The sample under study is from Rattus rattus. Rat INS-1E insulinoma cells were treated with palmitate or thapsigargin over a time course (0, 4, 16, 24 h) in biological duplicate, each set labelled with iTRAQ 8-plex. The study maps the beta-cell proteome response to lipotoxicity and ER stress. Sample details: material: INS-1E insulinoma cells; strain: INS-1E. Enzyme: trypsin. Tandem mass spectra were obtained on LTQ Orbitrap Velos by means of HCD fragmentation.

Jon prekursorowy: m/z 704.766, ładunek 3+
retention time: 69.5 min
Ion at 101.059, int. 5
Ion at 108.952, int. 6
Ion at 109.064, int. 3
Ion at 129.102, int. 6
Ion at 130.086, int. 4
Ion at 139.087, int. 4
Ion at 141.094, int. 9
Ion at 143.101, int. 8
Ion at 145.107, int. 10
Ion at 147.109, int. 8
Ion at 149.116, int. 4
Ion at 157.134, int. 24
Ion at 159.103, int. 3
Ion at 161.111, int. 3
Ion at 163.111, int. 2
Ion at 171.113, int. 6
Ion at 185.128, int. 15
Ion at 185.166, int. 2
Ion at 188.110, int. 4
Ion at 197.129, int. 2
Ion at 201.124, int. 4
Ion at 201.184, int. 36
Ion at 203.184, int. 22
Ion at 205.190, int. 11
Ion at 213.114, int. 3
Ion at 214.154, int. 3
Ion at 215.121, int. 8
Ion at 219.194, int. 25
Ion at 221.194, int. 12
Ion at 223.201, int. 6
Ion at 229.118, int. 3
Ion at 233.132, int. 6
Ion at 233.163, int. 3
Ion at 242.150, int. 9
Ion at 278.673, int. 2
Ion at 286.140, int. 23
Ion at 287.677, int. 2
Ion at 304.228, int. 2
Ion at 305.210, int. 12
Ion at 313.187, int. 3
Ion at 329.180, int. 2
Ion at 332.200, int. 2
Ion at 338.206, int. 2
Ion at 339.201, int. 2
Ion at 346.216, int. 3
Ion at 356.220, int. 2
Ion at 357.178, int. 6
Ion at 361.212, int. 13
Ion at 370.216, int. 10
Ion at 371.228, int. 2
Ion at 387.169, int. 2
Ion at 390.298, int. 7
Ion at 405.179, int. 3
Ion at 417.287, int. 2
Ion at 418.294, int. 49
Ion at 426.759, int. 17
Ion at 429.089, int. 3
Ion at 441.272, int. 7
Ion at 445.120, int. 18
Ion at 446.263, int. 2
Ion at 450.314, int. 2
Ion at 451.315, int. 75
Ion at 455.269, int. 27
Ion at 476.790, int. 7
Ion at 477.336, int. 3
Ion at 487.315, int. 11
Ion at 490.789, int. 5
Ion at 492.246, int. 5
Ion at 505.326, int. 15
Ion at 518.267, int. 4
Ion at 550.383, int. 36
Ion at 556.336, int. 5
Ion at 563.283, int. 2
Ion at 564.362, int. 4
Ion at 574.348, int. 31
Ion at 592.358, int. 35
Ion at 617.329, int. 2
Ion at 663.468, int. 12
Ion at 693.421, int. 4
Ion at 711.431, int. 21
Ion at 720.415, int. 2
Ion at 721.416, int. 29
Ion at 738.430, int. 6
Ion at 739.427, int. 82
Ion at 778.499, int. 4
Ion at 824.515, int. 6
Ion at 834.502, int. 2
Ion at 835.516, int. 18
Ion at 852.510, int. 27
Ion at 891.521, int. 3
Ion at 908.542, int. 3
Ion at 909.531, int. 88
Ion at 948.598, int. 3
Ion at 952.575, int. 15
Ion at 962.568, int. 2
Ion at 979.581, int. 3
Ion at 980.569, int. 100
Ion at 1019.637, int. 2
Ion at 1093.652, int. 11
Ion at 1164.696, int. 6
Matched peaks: int. AI-CO = 157.134, int. IG = 171.113, int. AI = 185.128, int. DL-CO = 201.124, int. DL = 229.118, int. IGA = 242.150, int. IGD = 286.140, cleaved tag = 305.210, int. GAIA = 313.187, int. AIGD = 357.178, a1 = 390.298, b1 = 418.294, y1 = 451.315, a2 = 477.336, b2-H2O = 487.315, b2 = 505.326, y2 = 550.383, a3 = 564.362, b3-H2O = 574.348, b3 = 592.358, y3 = 663.468, a4 = 711.431, b4-H2O = 721.416, b4 = 739.427, y4 = 778.499, a5 = 824.515, b5-H2O = 834.502, y5 = 835.516, b5 = 852.510, b6-H2O = 891.521, b6 = 909.531, y6 = 948.598, a7 = 952.575, b7 = 980.569, y7 = 1019.637, b8 = 1093.652, b9 = 1164.696
Top hit: [+304.2054]-LSSFIGAIAIGDLVK[+304.2054]
Chance of being right: 99%
Explained intensity: 67%
Bond coverage: 14 of 14
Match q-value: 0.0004
Protein match: T-complex protein 1 subunit beta (Cct2, Q5XIM9)
Residues: 26-40
Residues whose order the peaks leave open: none